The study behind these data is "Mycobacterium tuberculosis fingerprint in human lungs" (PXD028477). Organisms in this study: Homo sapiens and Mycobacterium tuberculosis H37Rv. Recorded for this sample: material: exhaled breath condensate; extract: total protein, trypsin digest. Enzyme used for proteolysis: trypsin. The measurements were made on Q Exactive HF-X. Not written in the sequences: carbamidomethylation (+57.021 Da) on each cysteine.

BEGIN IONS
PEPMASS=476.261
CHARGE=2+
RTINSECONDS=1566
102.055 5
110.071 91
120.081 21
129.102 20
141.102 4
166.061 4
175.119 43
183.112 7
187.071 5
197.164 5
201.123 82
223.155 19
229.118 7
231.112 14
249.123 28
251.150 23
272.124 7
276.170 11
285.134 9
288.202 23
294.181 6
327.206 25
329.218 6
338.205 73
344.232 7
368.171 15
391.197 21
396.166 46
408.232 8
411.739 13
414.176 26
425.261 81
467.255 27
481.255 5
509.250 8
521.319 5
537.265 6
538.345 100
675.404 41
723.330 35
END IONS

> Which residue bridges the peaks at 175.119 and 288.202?
With a residue mass of 113.084, leucine or isoleucine (L/I) matches the gap of 113.083.

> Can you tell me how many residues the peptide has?
Number of residues: 7.

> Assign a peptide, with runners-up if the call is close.
EFHLHLR (99%)

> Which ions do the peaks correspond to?
y4: 538.345
Imm-H: 110.071
y3: 425.261
y5^2: 338.205
b3-H2O: 396.166
y1: 175.119
y5: 675.404
a2: 249.123
precursor-H2O^2: 467.255
b3: 414.176
int HL: 251.150
y2: 288.202
Imm-F: 120.081
int HL-CO: 223.155
y6^2: 411.739
int FH: 285.134
b4-H2O: 509.250
y3-NH3: 408.232
y4-NH3: 521.319
a1: 102.055

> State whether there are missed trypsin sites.
It has none.

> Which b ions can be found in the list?
b3.

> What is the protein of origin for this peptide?
Complement C4-A (C4A, P0C0L4, Homo sapiens), residues 832 to 838 (shared; other genes: 1).

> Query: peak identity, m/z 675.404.
Assignment for m/z 675.404: y5, i.e. the last 5 residues (HLHLR), charge 1+.